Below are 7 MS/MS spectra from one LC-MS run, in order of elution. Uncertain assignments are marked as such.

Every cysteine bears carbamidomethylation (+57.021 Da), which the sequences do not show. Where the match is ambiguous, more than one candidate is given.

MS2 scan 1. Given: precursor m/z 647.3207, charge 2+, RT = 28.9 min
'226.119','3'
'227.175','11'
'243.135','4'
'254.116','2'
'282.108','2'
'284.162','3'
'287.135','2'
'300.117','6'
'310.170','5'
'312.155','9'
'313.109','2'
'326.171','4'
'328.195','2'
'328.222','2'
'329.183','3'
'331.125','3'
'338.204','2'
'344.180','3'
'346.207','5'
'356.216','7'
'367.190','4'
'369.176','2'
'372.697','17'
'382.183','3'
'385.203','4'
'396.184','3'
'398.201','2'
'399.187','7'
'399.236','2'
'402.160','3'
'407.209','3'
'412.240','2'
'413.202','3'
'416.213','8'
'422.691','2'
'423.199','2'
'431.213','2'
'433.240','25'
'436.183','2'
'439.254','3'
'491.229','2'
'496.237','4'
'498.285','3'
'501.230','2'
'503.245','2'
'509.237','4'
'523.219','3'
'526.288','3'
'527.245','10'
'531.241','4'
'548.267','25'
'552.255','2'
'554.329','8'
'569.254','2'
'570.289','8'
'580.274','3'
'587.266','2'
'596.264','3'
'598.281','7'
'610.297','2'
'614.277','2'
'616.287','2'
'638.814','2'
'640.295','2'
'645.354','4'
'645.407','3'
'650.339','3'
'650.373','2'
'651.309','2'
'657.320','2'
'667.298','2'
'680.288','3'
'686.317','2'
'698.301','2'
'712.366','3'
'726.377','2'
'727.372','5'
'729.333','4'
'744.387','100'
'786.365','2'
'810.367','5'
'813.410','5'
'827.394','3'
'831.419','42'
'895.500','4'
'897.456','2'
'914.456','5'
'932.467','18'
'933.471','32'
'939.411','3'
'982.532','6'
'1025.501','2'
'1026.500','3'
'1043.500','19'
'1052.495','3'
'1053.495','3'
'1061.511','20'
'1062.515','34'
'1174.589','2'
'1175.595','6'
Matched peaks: 810.367 y7, 523.219 y4, 1053.495 y9 isotope, 939.411 y8, 1052.495 y9, 436.183 y3, 638.814 p-NH3++
Assignment: QLLETSVSCEK
Conf.: 90%
Theoretical neutral mass: 1292.6282 Da
Cleavages seen: 5 of 10
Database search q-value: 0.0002
Residues the ladder does not order: Q1-L2, T5-V7, C9-K11

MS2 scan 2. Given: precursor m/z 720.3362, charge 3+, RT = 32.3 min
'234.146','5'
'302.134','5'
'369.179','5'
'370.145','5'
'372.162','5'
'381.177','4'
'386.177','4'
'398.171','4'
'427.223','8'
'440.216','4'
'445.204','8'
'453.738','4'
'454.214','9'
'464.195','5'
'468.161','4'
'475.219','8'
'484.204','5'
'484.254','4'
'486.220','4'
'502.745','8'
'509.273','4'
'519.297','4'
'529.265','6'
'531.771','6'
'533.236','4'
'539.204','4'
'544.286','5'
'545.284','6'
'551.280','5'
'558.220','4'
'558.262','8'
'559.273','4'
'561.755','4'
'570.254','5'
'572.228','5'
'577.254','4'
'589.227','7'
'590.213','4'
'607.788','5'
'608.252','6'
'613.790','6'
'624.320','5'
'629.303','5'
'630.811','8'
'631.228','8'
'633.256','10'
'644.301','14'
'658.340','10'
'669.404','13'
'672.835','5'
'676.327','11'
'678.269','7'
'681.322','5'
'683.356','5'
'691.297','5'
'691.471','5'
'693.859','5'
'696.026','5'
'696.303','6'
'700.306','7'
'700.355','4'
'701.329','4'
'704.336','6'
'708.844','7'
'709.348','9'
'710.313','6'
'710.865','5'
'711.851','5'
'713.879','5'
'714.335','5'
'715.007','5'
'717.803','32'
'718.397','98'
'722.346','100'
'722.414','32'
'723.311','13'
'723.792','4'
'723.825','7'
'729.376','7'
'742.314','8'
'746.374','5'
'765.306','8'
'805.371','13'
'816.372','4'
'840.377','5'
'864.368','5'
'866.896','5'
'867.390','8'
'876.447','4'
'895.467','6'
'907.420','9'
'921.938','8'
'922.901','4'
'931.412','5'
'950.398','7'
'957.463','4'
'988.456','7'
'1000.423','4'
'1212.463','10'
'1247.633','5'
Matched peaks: 644.301 y12++, 558.262 y10-H2O++, 867.390 y16++ isotope, 427.223 b4, 502.745 y9++, 681.322 y6, 714.335 p-H2O+++, 931.412 y17++, 234.146 y2, 866.896 y16++, 816.372 y15++, 922.901 y17-NH3++
Assignment: SPLETDTQPGESHVNFGESK
Conf.: 90%
Theoretical neutral mass: 2157.9815 Da
Cleavages seen: 7 of 19
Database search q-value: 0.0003
Residues the ladder does not order: S1-L3, D6-Q8, P9-E11, S12-V14, N15-E18, S19-K20

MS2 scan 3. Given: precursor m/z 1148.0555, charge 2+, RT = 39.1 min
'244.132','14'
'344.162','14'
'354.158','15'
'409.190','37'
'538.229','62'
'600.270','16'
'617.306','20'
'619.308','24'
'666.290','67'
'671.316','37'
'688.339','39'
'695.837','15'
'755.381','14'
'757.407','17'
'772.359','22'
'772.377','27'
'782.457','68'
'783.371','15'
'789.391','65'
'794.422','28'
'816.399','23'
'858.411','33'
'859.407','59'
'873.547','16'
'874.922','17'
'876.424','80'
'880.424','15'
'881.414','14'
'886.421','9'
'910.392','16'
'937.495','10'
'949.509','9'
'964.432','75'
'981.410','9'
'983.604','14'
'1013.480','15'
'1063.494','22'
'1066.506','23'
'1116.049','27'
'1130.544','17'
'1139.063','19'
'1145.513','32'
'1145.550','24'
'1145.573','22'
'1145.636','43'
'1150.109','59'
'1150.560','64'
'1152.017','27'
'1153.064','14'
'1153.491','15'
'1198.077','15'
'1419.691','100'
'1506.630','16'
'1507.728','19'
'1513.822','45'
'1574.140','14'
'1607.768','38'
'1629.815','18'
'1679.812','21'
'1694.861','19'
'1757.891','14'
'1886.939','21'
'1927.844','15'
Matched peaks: 1419.691 y13, 876.424 b9, 666.290 y5, 789.391 b8, 538.229 y4, 859.407 b9-NH3, 688.339 b7, 1607.768 y15, 671.316 b7-NH3, 409.190 y3, 858.411 b9-H2O, 772.359 b8-NH3, 1886.939 b19, 617.306 b6, 1139.063 p-H2O++, 1629.815 b17, 600.270 b6-NH3, 880.424 y7, 1013.480 b11-NH3, 344.162 b3-NH3, 1757.891 b18, 244.132 internal AAT
Assignment: NFVGQAATSPGISGQTIQESM[Oxidation]R
Conf.: 90%
Theoretical neutral mass: 2294.0961 Da
Cleavages seen: 8 of 21
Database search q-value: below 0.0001
Residues the ladder does not order: N1-A6, P10-Q15, T16-I17, S20-R22

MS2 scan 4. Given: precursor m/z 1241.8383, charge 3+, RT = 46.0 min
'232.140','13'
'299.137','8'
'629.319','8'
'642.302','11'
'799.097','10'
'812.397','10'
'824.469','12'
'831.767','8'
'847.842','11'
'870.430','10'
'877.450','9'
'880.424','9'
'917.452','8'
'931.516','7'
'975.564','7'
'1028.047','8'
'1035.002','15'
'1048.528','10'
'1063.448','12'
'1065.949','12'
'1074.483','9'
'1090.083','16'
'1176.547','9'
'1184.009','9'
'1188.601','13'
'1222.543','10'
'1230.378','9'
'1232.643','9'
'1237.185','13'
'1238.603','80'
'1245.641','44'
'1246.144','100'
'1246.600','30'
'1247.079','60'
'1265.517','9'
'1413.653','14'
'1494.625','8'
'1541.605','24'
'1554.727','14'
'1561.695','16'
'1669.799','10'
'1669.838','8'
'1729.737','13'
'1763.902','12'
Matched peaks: 1541.605 y27++, 1413.653 b13, 232.140 y2, 642.302 b6, 847.842 y14++, 870.430 b8
Assignment: LEQGDVLDEVGEEGEDGEEEEEEDRQEESSDGR
Conf.: 60%
Alternatives: none of these, probability 40%

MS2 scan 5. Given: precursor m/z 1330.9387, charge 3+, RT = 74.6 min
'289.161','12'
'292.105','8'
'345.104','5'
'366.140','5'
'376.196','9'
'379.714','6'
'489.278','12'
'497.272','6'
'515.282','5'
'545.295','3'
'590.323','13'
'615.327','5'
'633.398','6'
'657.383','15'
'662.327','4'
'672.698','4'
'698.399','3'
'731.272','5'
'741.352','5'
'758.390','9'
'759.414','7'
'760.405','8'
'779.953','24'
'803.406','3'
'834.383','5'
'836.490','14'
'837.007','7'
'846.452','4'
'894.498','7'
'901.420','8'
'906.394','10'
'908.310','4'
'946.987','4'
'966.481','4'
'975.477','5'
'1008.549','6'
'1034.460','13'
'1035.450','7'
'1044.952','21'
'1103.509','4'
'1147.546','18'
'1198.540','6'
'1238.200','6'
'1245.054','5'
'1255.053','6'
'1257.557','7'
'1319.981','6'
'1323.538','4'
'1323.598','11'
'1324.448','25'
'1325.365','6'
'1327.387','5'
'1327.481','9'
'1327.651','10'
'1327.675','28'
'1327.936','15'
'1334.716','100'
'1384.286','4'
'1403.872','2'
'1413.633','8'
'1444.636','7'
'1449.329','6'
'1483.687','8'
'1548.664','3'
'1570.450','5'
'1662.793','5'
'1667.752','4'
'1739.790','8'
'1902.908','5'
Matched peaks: 1044.952 y17++, 1147.546 y9, 1034.460 y8, 289.161 y2, 906.394 y7, 758.390 b7, 497.272 b5-H2O, 1902.908 b18, 515.282 b5, 834.383 y14++, 741.352 b7-NH3, 662.327 y5, 1667.752 y14
Assignment: LSNTVGWSATSGQVDNWVYEEANSTFIQDEEMLNR
Conf.: 90%
Theoretical neutral mass: 3989.8014 Da
Cleavages seen: 9 of 34
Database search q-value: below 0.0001
Residues the ladder does not order: L1-V5, G6-W7, S8-V18, Y19-E21, A22-F26, D29-E30, E31-L33, N34-R35

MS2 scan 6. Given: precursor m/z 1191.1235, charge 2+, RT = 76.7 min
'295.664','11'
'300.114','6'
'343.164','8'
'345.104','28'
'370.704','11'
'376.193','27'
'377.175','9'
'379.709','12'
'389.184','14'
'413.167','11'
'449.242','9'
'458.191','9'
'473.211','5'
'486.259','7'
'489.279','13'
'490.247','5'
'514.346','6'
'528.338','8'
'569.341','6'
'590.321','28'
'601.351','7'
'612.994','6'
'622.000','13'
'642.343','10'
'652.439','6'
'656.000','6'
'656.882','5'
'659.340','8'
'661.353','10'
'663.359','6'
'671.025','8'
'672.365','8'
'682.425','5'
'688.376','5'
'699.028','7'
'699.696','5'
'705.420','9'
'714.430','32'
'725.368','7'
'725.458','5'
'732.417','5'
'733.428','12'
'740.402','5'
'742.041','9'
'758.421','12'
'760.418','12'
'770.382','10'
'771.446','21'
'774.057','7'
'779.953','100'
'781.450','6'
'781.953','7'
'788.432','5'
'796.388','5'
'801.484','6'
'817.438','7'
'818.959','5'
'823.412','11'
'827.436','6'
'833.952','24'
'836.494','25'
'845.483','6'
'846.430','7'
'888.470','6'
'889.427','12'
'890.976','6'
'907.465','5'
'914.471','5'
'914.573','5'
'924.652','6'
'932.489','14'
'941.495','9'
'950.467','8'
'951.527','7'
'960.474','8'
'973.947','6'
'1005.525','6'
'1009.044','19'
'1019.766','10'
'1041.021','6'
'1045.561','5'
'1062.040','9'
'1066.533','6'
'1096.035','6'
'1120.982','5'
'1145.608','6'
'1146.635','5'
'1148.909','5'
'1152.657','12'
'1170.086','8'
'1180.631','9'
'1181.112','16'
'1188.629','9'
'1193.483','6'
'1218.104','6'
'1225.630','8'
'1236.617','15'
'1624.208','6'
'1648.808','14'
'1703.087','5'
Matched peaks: 714.430 b7-H2O, 771.446 b8-H2O, 1236.617 y10, 449.242 y4, 528.338 b5, 1225.630 b12-NH3, 725.368 y6, 1145.608 b11, 732.417 b7
Assignment: LTSLLGFGINEPWVEYLSNTK
Conf.: 90%
Theoretical neutral mass: 2380.2315 Da
Cleavages seen: 5 of 20
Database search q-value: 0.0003
Residues the ladder does not order: L1-L5, G6-F7, G8-E11, P12-E15, Y16-L17, S18-K21

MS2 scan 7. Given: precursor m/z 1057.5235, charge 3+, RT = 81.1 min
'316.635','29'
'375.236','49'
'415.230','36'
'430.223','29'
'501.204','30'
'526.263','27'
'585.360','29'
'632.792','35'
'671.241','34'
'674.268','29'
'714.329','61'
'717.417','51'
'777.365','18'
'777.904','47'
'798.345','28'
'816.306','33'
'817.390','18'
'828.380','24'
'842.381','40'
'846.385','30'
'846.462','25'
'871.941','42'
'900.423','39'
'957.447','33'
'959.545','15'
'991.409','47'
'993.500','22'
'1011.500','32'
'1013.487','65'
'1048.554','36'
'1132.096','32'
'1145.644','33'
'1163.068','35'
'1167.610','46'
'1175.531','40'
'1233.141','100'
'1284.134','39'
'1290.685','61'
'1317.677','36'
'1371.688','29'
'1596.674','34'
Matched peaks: 1013.487 b17++, 714.329 b12++, 717.417 y6, 1284.134 b22++, 1163.068 b20++, 846.462 y7, 828.380 b14++, 959.545 y8
Assignment: IHESVVM[Oxidation]DLCQVLDQELDALEIETVQK
Conf.: 90%
Theoretical neutral mass: 3169.5523 Da
Cleavages seen: 7 of 26
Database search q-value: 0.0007
Residues the ladder does not order: I1-V12, L13-D14, Q15-L17, D18-A19, E23-K27

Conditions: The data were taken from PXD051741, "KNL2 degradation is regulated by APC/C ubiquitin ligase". The sample was prepared from Arabidopsis thaliana. Conditions of this sample: extract: IgG bead affinity purification, in-gel tryptic digest. The proteins had been digested by trypsin. The measurements were made on maXis.